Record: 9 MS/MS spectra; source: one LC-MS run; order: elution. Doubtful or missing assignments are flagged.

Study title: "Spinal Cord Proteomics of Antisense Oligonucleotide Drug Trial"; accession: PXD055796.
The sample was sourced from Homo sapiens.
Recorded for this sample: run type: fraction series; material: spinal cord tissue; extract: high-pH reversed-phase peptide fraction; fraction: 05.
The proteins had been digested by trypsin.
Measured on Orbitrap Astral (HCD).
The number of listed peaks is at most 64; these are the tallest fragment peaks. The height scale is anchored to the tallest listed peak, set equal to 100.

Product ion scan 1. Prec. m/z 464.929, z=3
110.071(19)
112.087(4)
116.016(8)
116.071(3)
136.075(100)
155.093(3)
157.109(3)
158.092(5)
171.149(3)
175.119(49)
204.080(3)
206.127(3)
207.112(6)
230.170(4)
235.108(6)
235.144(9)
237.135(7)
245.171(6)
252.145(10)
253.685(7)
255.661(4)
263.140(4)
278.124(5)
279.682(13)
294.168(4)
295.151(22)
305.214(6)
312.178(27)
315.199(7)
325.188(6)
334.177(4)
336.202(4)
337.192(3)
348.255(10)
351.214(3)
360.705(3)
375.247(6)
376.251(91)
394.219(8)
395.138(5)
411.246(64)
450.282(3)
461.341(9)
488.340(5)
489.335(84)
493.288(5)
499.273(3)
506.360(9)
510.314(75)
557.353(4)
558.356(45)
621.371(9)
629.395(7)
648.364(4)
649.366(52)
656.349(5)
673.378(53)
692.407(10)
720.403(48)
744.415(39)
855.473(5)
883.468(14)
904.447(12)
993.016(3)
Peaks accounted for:
175.119: y1
312.178: y2
411.246: y3
206.127: y3 2+
510.314: y4
255.661: y4 2+
673.378: y5
337.192: y5 2+
744.415: y6
904.447: y7
376.251: b1
489.335: b2
649.366: b3
720.403: b4
883.468: b5
157.109: y1-H2O
158.092: y1-NH3
294.168: y2-H2O
295.151: y2-NH3
394.219: y3-NH3
493.288: y4-NH3
656.349: y5-NH3
348.255: a1
461.341: a2
621.371: a3
692.407: a4
855.473: a5
207.112: int AY-CO
235.108: int AY
235.144: int YV-CO
237.135: int VH
263.140: int YV
334.177: int AYV
336.202: int VVH
395.138: int C[Carbamidomethyl]AY
110.071: Imm-H
112.087: Imm-R-NH3
136.075: Imm-Y
305.214: intact tag
Sequences that fit:
- [TMTpro]-ALC[Carbamidomethyl]AYVVHR	0.99
Bonds covered: 8 of 8 | Source protein: EMILIN-3 (EMILIN3, Q9NT22) | Residues: 57-65

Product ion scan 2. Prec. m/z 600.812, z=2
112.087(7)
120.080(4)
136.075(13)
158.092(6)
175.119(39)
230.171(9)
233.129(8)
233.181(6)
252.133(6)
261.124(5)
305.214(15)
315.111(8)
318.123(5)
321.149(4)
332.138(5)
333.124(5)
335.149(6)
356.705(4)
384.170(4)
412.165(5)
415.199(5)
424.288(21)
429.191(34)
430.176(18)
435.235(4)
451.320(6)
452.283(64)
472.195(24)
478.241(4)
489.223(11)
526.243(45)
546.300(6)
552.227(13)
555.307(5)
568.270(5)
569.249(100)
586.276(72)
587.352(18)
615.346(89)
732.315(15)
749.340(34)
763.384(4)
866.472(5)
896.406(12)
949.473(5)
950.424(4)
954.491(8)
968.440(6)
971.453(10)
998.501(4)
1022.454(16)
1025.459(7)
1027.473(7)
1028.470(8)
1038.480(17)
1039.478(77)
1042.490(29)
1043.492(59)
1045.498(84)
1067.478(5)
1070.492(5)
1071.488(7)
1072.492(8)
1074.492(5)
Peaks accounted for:
175.119: y1
335.149: y2
489.223: y4
586.276: y5
749.340: y6
452.283: b1
615.346: b2
866.472: b5
158.092: y1-NH3
318.123: y2-NH3
472.195: y4-NH3
569.249: y5-NH3
732.315: y6-NH3
424.288: a1
587.352: a2
233.129: int YP-CO
252.133: int PPG
261.124: int YP
315.111: int PGC[Carbamidomethyl]
412.165: int PPGC[Carbamidomethyl]
415.199: int YPPG
112.087: Imm-R-NH3
120.080: Imm-F
136.075: Imm-Y
305.214: intact tag
Sequences that fit:
- [TMTpro]-FYPPGC[Carbamidomethyl]R	0.98
Bonds covered: 5 of 6

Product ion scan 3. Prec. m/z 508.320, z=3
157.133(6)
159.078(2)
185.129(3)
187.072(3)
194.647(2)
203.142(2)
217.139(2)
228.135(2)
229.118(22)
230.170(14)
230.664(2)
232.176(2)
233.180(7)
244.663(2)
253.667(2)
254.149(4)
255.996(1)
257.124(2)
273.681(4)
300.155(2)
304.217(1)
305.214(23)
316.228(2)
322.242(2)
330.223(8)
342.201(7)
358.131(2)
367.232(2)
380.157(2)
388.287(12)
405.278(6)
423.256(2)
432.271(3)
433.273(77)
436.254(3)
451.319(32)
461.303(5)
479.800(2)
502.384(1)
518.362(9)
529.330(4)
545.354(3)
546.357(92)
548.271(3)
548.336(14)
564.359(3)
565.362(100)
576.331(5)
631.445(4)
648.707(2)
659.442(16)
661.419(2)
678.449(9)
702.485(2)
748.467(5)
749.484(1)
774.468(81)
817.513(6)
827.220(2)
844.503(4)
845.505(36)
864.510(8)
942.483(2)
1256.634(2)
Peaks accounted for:
451.319: y1
565.362: y2
678.449: y3
749.484: y4
864.510: y5
433.273: b1
546.357: b2
659.442: b3
774.468: b4
845.505: b5
548.336: y2-NH3
661.419: y3-NH3
529.330: b2-NH3
405.278: a1
518.362: a2
631.445: a3
817.513: a5
157.133: int AI-CO
159.078: int DA-CO
185.129: int AI
187.072: int DA
228.135: int IN
229.118: int ID
300.155: int IDA
342.201: int IID
305.214: intact tag
Sequences that fit:
- [TMTpro]-QIIDAINK[TMTpro]	0.99
Bonds covered: 7 of 7 | Source protein: Collagen alpha-3(VI) chain (COL6A3, P12111) | Residues: 1701-1708

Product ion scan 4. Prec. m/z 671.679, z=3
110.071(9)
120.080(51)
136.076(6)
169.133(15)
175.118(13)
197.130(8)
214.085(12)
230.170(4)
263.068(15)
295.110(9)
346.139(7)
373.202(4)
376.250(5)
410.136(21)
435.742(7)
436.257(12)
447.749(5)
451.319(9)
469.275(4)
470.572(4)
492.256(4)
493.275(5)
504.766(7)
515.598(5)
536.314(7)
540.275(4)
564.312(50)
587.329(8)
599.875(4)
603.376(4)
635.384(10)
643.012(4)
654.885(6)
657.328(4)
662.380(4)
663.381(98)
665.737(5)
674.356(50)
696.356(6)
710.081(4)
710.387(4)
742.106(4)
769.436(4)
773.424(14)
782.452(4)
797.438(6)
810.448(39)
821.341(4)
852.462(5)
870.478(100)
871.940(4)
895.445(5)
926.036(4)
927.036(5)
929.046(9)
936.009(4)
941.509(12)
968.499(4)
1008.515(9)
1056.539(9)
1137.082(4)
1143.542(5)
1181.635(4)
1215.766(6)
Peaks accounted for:
175.118: y1
587.329: y7
674.356: y8
773.424: y9
870.478: y10
435.742: y10 2+
941.509: y11
1056.539: y12
436.257: b1
493.275: b2
564.312: b3
663.381: b4
810.448: b5
1143.542: b8
657.328: y8-NH3
852.462: y10-H2O
1008.515: b7-CH4SO
536.314: a3
635.384: a4
782.452: a5
169.133: int PV-CO
197.130: int PV
263.068: int M[Oxidation]D
295.110: int FM[Oxidation]
410.136: int FM[Oxidation]D
120.080: Imm-F
Sequences that fit:
- [TMTpro]-MGAVFM[Oxidation]DAPVSGGVGAAR	0.99
Bonds covered: 12 of 17 | Source protein: 3-hydroxyisobutyrate dehydrogenase, mitochondrial (HIBADH, P31937) | Residues: 150-167

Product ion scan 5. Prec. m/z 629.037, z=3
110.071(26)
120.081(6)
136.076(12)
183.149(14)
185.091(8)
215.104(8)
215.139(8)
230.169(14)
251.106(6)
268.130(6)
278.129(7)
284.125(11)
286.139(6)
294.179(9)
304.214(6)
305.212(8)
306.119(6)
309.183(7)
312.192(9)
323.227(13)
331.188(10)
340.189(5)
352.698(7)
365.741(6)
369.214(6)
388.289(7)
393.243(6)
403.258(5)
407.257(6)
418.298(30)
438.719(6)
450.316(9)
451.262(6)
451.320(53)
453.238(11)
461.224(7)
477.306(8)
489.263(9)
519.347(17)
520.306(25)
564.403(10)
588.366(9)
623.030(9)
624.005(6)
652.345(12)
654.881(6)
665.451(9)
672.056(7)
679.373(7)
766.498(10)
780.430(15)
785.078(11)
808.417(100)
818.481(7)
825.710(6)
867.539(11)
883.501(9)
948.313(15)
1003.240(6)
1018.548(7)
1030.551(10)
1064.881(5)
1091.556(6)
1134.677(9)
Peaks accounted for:
451.320: y1
564.403: y2
665.451: y3
766.498: y4
867.539: y5
418.298: b1
519.347: b2
679.373: b3
808.417: b4
1018.548: b6
623.030: parent-H2O 3+
294.179: int PIT-H2O
312.192: int PIT
305.212: intact tag
Sequences that fit:
- [TMTpro]-ITC[Carbamidomethyl]EPITTTLK[TMTpro]	0.99
Bonds covered: 9 of 10 | Source protein: Sodium channel protein type 7 subunit alpha (SCN7A, Q01118) | Residues: 1611-1621

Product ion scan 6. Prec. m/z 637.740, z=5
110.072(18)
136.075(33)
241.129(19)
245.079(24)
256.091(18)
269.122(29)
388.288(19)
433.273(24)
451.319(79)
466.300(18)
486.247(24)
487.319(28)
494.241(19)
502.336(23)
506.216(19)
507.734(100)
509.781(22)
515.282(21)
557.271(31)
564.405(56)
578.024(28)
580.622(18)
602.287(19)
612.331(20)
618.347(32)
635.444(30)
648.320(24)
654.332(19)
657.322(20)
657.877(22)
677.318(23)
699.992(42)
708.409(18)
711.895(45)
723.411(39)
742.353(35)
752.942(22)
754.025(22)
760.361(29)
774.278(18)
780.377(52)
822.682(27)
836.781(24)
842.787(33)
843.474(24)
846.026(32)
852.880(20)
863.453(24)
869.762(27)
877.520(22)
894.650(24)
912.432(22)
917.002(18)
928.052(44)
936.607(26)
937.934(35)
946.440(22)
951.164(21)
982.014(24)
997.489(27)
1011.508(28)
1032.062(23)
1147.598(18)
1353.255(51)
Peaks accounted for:
451.319: y1
564.405: y2
635.444: y3
507.734: b6 2+
557.271: b7 2+
657.322: b9 2+
648.320: b9-H2O 2+
780.377: b11-H2O 2+
937.934: b14-H2O 2+
269.122: int PGN
110.072: Imm-H
136.075: Imm-Y
Sequences that fit:
- [TMTpro]-EC[Carbamidomethyl]PEGHVVTYTPM[Oxidation]APGNYLIAIK[TMTpro]	0.90
Bonds covered: 6 of 22 | Source protein: Filamin-C (FLNC, Q14315) | Residues: 2554-2576

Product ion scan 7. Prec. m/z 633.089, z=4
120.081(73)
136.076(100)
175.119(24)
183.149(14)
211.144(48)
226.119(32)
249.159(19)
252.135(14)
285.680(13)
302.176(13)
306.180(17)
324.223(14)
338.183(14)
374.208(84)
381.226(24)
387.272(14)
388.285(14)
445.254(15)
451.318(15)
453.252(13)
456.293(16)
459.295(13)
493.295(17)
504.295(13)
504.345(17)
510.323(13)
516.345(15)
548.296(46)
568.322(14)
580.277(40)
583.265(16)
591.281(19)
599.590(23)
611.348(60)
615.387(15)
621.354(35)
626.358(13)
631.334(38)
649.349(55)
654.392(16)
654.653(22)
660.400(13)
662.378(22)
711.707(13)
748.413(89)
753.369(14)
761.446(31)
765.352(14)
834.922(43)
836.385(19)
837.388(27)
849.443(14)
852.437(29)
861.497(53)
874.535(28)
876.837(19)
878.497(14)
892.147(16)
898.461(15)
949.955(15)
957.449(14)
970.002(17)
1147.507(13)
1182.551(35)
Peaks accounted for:
451.318: y1
611.348: y2
306.180: y2 2+
957.449: y5
1182.551: y7
834.922: y11 2+
548.296: b3
649.349: b4
748.413: b5
861.497: b6
583.265: y7-NH3 2+
631.334: b4-H2O
621.354: a4
374.208: int PLY
136.076: Imm-Y
Sequences that fit:
- [TMTpro]-AGDTVIPLYIPQC[Carbamidomethyl]GEC[Carbamidomethyl]K[TMTpro]	0.99
Bonds covered: 8 of 16 | Source protein: Alcohol dehydrogenase class-3 (ADH5, P11766) | Residues: 85-101

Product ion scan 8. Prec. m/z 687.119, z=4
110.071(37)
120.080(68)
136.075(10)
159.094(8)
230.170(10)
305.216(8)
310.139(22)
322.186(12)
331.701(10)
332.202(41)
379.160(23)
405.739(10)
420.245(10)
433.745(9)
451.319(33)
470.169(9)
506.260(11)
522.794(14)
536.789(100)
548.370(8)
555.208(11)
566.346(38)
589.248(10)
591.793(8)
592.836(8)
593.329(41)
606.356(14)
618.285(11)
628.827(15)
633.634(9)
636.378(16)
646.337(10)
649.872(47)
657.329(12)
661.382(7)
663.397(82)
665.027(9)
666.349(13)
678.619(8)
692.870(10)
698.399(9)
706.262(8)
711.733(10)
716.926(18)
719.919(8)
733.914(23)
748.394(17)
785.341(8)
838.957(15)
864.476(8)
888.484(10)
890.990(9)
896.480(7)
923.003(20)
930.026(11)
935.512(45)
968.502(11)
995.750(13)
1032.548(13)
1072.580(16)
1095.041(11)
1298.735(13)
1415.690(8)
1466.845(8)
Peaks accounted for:
451.319: y1
566.346: y2
663.397: y3
332.202: y3 2+
405.739: y4 2+
591.793: y7 2+
420.245: b1
864.476: b5
935.512: b6
1072.580: b7
536.789: b7 2+
593.329: b8 2+
1298.735: b9
649.872: b9 2+
698.399: b10 2+
733.914: b11 2+
888.484: b14 2+
968.502: b15 2+
310.139: int PPD
322.186: int IAH
470.169: int PPDC[Carbamidomethyl]
110.071: Imm-H
120.080: Imm-F
305.216: intact tag
Sequences that fit:
- [TMTpro]-DSPFIAHILPAPPDC[Carbamidomethyl]FPDK[TMTpro]	0.99
Bonds covered: 14 of 18 | Source protein: Filamin-C (FLNC, Q14315) | Residues: 651-669

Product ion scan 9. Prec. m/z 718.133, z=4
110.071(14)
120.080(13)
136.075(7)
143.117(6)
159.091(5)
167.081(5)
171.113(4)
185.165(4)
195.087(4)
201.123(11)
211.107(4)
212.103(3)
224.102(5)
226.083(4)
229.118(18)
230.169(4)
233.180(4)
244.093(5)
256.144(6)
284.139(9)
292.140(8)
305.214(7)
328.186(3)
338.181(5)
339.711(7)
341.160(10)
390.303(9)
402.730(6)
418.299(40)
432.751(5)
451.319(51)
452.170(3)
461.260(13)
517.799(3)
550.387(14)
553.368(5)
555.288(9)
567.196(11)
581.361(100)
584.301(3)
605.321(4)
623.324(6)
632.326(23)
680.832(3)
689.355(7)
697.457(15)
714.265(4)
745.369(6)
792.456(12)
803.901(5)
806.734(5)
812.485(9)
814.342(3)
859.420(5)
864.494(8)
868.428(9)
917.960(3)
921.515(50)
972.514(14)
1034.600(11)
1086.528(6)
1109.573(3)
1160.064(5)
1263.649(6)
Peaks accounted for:
451.319: y1
418.299: b1
792.456: b4
1263.649: b8
864.494: y5-NH3
432.751: y5-NH3 2+
390.303: a1
159.091: Imm-W
305.214: intact tag
Sequences that fit:
- [TMTpro]-LLC[Carbamidomethyl]TQMPDPGNWLSALESTK[TMTpro]	0.60
- something else	0.40